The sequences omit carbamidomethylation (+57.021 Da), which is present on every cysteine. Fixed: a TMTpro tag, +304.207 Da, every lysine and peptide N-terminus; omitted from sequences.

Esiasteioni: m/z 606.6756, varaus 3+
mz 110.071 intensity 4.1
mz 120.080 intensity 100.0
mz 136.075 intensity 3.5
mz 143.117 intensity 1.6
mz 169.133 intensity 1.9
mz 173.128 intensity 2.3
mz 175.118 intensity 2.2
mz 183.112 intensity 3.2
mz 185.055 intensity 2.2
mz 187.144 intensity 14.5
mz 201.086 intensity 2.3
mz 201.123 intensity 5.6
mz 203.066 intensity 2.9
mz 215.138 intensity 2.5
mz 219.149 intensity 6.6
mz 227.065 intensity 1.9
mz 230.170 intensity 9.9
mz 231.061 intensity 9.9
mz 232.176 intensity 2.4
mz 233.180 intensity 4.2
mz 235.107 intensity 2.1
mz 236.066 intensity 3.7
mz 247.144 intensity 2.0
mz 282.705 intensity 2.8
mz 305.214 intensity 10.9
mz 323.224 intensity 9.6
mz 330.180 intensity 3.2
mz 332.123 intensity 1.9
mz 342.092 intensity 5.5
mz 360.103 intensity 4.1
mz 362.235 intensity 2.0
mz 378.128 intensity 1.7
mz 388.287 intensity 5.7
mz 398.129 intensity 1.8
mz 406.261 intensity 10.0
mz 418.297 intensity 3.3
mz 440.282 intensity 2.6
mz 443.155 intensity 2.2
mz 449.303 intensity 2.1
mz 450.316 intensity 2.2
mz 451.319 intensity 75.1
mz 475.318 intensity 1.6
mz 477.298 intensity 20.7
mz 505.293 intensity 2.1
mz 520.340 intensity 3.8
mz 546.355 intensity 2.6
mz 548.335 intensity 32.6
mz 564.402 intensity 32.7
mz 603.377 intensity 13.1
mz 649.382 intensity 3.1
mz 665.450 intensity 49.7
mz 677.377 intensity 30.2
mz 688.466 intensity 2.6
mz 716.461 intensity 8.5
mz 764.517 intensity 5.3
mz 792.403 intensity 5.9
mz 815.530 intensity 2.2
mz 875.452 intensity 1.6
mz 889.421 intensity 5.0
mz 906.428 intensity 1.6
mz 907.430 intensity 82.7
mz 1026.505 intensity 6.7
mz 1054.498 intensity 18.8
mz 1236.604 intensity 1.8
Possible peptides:
1) TAAEN[+0.9840]DFVTLK, 99%
Chemical formula: C69[13C]14H134N14[15N]4O26
Source protein: Keratin, type II cytoskeletal 2 epidermal (KRT2, P35908)
Position in protein: 276-286
Organism: Homo sapiens
Neutral mass: 1817.005 Da
Residues the ladder does not order: none
Fragment matches: imm(F) (120.080); VT-CO internal (173.128); VT-H2O internal (183.112); TL-CO internal (187.144); AE internal (201.086); VT internal (201.123); N[+0.9840]D-CO internal (203.066); TL internal (215.138); FV-CO internal (219.149); N[+0.9840]D internal (231.061); FV internal (247.144); y2^2+ (282.705); intact tag (305.214); EN[+0.9840]D-H2O internal (342.092); EN[+0.9840]D internal (360.103); N[+0.9840]DF internal (378.128); b1 (406.261); a2 (449.303); y1 (451.319); b2 (477.298); y6-NH3^2+ (505.293); a3 (520.340); b3 (548.335); y2 (564.402); a4 (649.382); y3 (665.450); b4 (677.377); y4 (764.517); b5 (792.403); b6-H2O (889.421); b6 (907.430); a7 (1026.505); b7 (1054.498); b9-H2O (1236.604)

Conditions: Sample from Homo sapiens. Digest: trypsin. Fragmentation: HCD; instrument: Orbitrap Exploris 480.